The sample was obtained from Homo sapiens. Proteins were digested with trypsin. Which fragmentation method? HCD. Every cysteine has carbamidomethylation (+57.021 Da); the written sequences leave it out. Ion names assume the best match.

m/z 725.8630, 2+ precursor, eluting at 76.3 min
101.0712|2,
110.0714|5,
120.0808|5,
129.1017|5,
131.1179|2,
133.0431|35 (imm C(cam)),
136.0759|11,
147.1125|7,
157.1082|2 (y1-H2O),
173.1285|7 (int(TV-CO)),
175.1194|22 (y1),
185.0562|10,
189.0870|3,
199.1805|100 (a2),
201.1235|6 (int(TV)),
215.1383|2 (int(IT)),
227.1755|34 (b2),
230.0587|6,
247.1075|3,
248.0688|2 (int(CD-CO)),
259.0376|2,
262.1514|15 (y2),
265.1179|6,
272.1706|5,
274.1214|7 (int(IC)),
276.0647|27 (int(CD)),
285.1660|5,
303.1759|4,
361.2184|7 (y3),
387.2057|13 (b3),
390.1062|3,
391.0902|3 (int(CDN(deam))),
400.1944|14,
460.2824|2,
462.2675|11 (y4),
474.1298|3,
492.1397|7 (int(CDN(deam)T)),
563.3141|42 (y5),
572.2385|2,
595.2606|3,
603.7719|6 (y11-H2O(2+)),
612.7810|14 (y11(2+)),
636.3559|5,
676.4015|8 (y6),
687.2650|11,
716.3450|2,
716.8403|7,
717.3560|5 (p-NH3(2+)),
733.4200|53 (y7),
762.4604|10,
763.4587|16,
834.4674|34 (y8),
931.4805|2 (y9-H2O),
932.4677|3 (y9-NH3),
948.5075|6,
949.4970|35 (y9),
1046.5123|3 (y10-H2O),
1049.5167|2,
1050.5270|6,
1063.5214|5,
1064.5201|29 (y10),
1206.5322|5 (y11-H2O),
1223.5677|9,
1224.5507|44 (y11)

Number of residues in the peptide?
13 amino acid residues.

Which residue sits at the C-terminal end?
Arginine, written R.

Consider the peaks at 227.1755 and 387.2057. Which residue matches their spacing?
The peaks are 160.0302 apart, matching cysteine (C) with carbamidomethylation with residue mass 160.0306.

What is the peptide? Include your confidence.
* IICDN(deam)TGITTVSR (confidence 99%)

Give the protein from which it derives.
Eosinophil peroxidase (EPX, P11678), residues 674 to 686.